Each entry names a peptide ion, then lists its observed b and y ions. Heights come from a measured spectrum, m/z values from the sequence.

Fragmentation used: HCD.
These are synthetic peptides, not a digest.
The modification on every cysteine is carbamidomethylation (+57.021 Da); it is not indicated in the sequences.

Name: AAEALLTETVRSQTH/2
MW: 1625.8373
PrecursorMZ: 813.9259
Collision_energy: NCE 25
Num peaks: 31
143.081 10 b2
156.077 54 y1
257.124 29 y2
272.124 21 b3
343.161 45 b4
456.245 57 b5
472.215 18 y4
479.241 1 y8++
529.765 2 y9++
569.329 27 b6
586.307 13 y10++
628.316 27 y5
642.849 17 y11++
670.377 11 b7
678.367 26 y12++
727.385 17 y6
736.391 9 b14++
742.889 24 y13++
778.407 5 y14++
799.420 5 b8
828.432 34 y7
900.467 4 b9
957.475 37 y8
1058.522 100 y9
1155.637 14 b11
1171.607 71 y10
1242.669 4 b12
1284.691 16 y11
1355.728 5 y12
1370.727 21 b13
1471.775 33 b14

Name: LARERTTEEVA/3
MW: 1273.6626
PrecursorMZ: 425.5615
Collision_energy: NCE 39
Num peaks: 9
185.128 2 b2
189.123 3 y2
313.690 3 b5++
341.230 2 b3
364.214 2 b6++
414.738 6 b7++
479.259 61 b8++
543.781 100 b9++
593.315 2 b10++

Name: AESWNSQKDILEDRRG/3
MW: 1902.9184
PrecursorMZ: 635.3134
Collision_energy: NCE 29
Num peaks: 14
194.624 17 y3++
201.087 29 b2
252.138 4 y4++
288.119 8 b3
388.242 11 y3
429.743 21 y7++
487.257 5 y8++
551.304 4 y9++
615.333 4 y10++
658.849 32 y11++
715.871 62 y12++
808.911 31 y13++
852.427 100 y14++
858.479 4 y7

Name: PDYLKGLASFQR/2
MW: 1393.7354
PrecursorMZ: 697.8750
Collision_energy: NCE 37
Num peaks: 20
175.119 11 y1
213.087 70 b2
303.178 2 y2
376.150 68 b3
450.246 2 y3
453.761 10 y8++
489.234 5 b4
510.303 2 y9++
537.278 9 y4
591.835 4 y10++
608.315 19 y5
649.349 2 y11++
674.351 3 b6
721.399 13 y6
778.421 100 y7
787.435 2 b7
906.516 64 y8
1019.600 21 y9
1182.663 6 y10
1297.690 4 y11

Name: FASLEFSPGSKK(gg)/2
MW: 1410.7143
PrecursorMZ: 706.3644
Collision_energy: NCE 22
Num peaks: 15
219.113 12 b2
261.156 13 y1
306.145 13 b3
419.229 6 b4
548.271 22 b5
597.312 46 y10++
630.357 100 y5
632.830 7 y11++
695.340 14 b6
717.389 67 y6
782.372 17 b7
864.457 68 y7
993.500 38 y8
1106.584 15 y9
1193.616 13 y10

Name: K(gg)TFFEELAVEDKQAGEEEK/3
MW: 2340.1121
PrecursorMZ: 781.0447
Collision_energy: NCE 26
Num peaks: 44
147.113 8 y1
276.155 15 y2
344.193 27 b2
405.198 6 y3
448.711 2 b6++
459.730 14 y8++
491.261 16 b3
505.253 5 b7++
517.243 9 y9++
534.241 2 y4
540.772 5 b8++
581.765 8 y10++
590.306 2 b9++
591.262 11 y5
631.299 11 y11++
638.330 8 b4
662.299 14 y6
666.818 10 y12++
723.360 12 y13++
767.372 6 b5
776.388 1 b12++
787.881 10 y14++
790.358 14 y7
840.417 3 b13++
852.402 22 y15++
875.936 3 b14++
896.415 14 b6
904.447 2 b15++
918.453 9 y8
925.936 37 y16++
968.968 3 b16++
999.471 100 y17++
1009.499 8 b7
1033.480 17 y9
1049.994 32 y18++
1080.536 13 b8
1098.011 4 b18++
1162.522 19 y10
1179.604 5 b9
1261.591 11 y11
1308.647 3 b10
1332.628 8 y12
1423.674 3 b11
1445.712 1 y13

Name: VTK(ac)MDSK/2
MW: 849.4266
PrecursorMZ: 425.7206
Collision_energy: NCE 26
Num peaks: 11
147.113 17 y1
201.123 24 b2
234.145 47 y2
325.663 5 y5++
349.172 11 y3
371.229 5 b3
376.186 25 y6++
480.212 29 y4
617.296 7 b5
650.318 81 y5
751.365 100 y6

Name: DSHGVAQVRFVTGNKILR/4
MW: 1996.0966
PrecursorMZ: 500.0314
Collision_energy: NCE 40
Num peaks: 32
175.119 79 y1
201.147 1 y3++
203.066 3 b2
265.195 7 y4++
288.203 100 y2
322.216 3 y5++
340.125 18 b3
350.727 1 y6++
397.147 25 b4
401.287 99 y3
475.744 14 b9++
496.215 11 b5
501.304 3 y13+++
529.382 20 y4
534.326 1 y14+++
549.278 11 b10++
553.334 1 y15+++
567.252 5 b6
598.812 5 b11++
599.020 3 y16+++
602.370 4 y10++
643.425 7 y5
649.336 3 b12++
651.904 4 y11++
695.311 3 b7
700.446 9 y6
715.933 8 y12++
751.452 25 y13++
801.494 8 y7
829.497 8 y15++
900.562 1 y8
1047.631 1 y9